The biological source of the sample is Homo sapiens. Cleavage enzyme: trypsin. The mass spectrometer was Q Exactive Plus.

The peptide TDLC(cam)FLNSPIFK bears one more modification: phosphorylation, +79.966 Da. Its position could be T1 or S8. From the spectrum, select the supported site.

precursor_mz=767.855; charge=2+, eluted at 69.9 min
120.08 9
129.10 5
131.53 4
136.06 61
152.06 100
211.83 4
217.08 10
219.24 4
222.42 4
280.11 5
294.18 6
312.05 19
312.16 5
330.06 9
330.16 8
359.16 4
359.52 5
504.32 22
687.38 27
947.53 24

b2 at 217.08 and b3 at 330.16 can be explained by S8 but not by T1. The site turns out to be S8: TDLC(cam)FLNS(ph)PIFK.

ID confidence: 99%
Identified fragments: {"y2": 294.18, "y4": 504.32, "b2": 217.08, "b3": 330.16, "y1-18": 129.10, "y6-98": 687.38, "y8-98": 947.53, "b3-18": 312.16, "Imm-F": 120.08}